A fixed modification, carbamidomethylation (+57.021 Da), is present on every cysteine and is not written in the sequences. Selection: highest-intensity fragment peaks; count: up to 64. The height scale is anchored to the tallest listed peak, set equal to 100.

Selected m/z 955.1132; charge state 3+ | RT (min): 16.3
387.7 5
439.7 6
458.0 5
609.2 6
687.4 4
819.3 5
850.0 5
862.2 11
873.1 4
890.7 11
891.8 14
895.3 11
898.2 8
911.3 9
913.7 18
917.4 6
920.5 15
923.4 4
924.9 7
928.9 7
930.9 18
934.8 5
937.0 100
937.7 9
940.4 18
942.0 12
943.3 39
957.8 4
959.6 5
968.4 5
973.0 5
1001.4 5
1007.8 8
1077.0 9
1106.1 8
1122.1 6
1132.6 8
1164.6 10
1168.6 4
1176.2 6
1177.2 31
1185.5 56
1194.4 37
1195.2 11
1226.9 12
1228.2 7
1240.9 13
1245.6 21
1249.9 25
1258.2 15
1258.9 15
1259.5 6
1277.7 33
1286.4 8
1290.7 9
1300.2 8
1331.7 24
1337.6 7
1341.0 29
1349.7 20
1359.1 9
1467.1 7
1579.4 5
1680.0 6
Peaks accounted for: 911.3 [y8]; 917.4 [b19-H2O++]; 1001.4 [b10-H2O]; 1168.6 [b24-H2O++]; 1177.2 [b24++]; 1185.5 [y23-H2O++]; 1194.4 [y23++]; 1258.9 [b25++]; 1277.7 [b13]; 1359.1 [b27++]
Hits: {"ATTTTPDTTENGSSSNTGQTTTQAYTVK": 0.60}

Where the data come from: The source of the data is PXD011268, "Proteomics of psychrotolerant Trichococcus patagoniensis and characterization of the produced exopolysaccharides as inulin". Origin (species): Trichococcus patagoniensis. The protein sample was treated with trypsin for digestion. Instrument: LTQ Orbitrap; fragmentation: CID. Fragment tolerance: 0.5 m/z.